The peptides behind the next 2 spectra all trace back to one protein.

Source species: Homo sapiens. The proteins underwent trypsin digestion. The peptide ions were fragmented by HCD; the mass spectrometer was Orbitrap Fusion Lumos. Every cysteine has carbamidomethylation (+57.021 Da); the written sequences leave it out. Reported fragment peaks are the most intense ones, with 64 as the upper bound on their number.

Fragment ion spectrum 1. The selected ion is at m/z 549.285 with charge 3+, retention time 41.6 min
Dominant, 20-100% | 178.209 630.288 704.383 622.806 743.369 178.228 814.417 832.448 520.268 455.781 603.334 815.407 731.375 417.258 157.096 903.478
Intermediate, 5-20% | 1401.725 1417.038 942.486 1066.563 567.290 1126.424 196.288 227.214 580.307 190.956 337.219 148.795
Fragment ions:
  417.258 y2
  603.334 y3
  630.288 b5
  704.383 y4
  743.369 b6
  814.417 b7
  815.407 y5-NH3
  832.448 y5
  903.478 y6
Top hit: TRNEELAQTWK[GG]R
Certainty: 99%
Other contenders: none

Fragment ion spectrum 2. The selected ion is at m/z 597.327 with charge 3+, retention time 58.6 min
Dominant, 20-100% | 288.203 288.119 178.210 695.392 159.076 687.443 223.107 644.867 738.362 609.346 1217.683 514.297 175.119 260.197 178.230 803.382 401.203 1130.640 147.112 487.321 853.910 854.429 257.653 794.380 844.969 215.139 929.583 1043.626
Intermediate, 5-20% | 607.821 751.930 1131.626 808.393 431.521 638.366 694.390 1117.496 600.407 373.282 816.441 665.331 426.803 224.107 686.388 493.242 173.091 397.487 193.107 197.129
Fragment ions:
  147.112 y1
  159.076 b2
  173.091 internal-TA
  197.129 internal-IT-H2O
  215.139 internal-IT
  260.197 y2
  288.119 b3
  373.282 y3
  401.203 b4
  487.321 y4
  600.407 y5
  609.346 y10^2
  644.867 y11^2
  686.388 y12-H2O^2
  687.443 y6
  695.392 y12^2
  751.930 y13^2
  816.441 y14^2
  844.969 y15^2
  929.583 y7
  1043.626 y8
  1130.640 y9
  1217.683 y10
Top hit: TGEITASSNK[GG]SLNLLK
Certainty: 99%
Other contenders: none

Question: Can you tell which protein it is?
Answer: Nuclear protein localization protein 4 homolog (NPLOC4, Q8TAT6).

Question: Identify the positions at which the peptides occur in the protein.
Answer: TGEITASSNKSLNLLK (53-68), TRNEELAQTWKR (534-545).

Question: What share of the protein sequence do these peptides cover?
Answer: Sequence coverage: 28/608 residues, 5%.